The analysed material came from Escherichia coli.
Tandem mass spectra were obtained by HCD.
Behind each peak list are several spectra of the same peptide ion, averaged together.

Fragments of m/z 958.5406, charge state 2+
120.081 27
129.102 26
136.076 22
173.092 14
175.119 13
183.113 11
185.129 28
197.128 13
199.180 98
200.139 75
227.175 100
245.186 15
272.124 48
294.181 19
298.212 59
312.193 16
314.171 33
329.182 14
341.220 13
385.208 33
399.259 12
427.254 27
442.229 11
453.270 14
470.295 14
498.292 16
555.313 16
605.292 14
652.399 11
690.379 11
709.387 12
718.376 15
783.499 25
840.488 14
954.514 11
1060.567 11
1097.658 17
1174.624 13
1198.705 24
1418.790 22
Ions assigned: 245.186 = y2, 783.499 = y7, 1097.658 = y10, 1198.705 = y11, 1418.790 = y13, 227.175 = b2, 298.212 = b3, 427.254 = b4, 498.292 = b5, 555.313 = b6, 718.376 = b7, 341.220 = y3-H2O, 199.180 = a2, 399.259 = a4, 470.295 = a5, 690.379 = a7, 173.092 = int. TA, 185.129 = int. LA, 272.124 = int. AEA, 294.181 = int. PLT-H2O, 312.193 = int. PLT, 314.171 = int. LAE, 329.182 = int. TIN, 385.208 = int. LAEA, 652.399 = int. PLTINL, 136.076 = Y immonium
Best match: LLAEAGYTADKPLTINLL
Match confidence: near certain, 99%
PTMs: none | Formula: C88H146N20O27 | Calculated mass: 1915.0666 Da | Matched intensity: 73% | Backbone bonds with an ion: 9 of 17 | Protein's organism: Escherichia coli | Residues whose order the peaks leave open: A9-K11, P12-N16